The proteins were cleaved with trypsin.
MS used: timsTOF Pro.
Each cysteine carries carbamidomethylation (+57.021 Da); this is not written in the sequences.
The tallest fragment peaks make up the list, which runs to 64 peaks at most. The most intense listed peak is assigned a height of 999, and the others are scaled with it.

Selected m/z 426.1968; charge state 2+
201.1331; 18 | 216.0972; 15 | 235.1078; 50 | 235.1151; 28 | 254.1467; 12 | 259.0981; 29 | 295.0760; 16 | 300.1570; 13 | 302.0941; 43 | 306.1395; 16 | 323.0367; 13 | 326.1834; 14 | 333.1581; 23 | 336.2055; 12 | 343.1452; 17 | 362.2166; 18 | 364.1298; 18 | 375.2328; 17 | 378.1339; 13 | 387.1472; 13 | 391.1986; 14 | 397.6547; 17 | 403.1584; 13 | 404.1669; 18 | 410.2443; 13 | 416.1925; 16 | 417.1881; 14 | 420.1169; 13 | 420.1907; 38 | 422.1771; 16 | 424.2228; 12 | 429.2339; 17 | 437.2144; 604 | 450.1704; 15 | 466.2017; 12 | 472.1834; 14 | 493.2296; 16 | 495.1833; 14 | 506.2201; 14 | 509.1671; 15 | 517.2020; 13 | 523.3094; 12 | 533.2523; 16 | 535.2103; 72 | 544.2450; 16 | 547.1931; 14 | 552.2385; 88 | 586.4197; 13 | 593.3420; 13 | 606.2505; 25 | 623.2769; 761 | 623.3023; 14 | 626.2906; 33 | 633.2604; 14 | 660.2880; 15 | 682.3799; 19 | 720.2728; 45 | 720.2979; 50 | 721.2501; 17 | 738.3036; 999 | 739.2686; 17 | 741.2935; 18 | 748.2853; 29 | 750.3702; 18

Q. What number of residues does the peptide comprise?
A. The peptide is 7 residues long.

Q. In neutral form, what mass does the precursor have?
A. In daltons, 850.379, from (m/z − 1.00728) × 2.

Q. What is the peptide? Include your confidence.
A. LDADFDR [near certain, 98%]

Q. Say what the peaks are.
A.
437.2144 → y3
552.2385 → y4
623.2769 → y5
738.3036 → y6
300.1570 → b3
420.1907 → y3-NH3
535.2103 → y4-NH3
606.2505 → y5-NH3
720.2979 → y6-H2O
544.2450 → b5-H2O
417.1881 → p-H2O^2+

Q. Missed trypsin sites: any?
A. No missed sites.